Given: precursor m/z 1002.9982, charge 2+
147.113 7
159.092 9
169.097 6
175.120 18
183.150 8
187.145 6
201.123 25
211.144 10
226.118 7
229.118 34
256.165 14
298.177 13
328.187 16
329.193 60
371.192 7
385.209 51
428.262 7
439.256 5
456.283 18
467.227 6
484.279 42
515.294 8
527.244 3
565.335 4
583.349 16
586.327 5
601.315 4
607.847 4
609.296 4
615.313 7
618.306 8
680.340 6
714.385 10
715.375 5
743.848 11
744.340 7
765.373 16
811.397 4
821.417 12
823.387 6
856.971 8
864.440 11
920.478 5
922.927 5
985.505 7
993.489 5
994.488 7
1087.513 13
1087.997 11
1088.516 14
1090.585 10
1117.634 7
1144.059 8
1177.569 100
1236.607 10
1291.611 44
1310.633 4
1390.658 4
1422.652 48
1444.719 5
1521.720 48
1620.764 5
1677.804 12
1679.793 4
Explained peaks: 175.120 [y1 +R], 329.193 [y3 +PG], 428.262 [y4 +V], 515.294 [y5 +S], 618.306 [y6 +C], 765.373 [y7 +F], 864.440 [y8 +V], 993.489 [y9 +E], 1177.569 [y11 +PS], 1291.611 [y12 +N], 1422.652 [y13 +M], 1521.720 [y14 +V], 1677.804 [y16 +GV], 229.118 [b2 +DL], 328.187 [b3 +V], 385.209 [b4 +G], 484.279 [b5 +V], 583.349 [b6 +V], 714.385 [b7 +M], 565.335 [b6-H2O], 811.397 [b8-NH3], 201.123 [a2], 456.283 [a5], 994.488 [p-NH3^2+], 256.165 [int VGV]
Likeliest peptide: DLVGVVMNPSEVFCSVPGR
Probability correct: 99%
Alternatives: none close
Error: +0.5 ppm
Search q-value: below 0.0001
Protein: Transcription factor AP-2 gamma (Tfap2c, Q61312)
Location: 211-229
Residues the ladder does not order: D1-L2, P9-S10, P17-G18

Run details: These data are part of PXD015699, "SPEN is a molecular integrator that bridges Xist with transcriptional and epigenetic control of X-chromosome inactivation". Taxon: Mus musculus. The protease used was trypsin. Run on Q Exactive HF-X, fragmented with HCD.